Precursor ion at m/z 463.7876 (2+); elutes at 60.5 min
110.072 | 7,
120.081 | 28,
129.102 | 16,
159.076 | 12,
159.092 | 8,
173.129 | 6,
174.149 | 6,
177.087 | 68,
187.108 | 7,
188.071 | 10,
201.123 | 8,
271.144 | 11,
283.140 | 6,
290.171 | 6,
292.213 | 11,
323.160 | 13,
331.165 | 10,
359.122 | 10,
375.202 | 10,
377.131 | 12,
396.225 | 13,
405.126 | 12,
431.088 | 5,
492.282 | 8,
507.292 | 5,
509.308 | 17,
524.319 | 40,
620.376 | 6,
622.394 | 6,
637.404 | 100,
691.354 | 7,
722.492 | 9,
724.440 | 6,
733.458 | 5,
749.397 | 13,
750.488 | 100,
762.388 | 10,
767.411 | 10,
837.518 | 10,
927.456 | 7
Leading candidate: KPANLLISA 0.99
Modified residues: none | Share of listed intensity explained: 64% | Cleavages seen: 4 of 8 | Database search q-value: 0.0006 | From protein: Cyclin-dependent kinase 20 (CDK20, Q8IZL9) | Organism: Homo sapiens | Observed mass: 925.561 Da
Matched peaks:
y2-H2O 159.076
int. IS-CO 173.129
y2 177.087
int. IS 201.123
int. PAN 283.140
y3 290.171
int. PANL 396.225
b5-NH3 507.292
int. PANLL 509.308
b5 524.319
b6-NH3 620.376
int. PANLLI 622.394
b6 637.404
a7 722.492
b7-NH3 733.458
b7 750.488
b8 837.518

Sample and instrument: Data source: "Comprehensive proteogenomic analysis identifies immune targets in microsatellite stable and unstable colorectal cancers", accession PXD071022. Sample organism: Homo sapiens. Experimental condition: material: primary tumor tissue (colon); clinical group: colorectal adenocarcinoma; extract: HLA class I peptides (W6/32 immunoprecipitation). The peptides went into the measurement without being digested by a protease. Measurements were performed with Orbitrap Ascend as the instrument.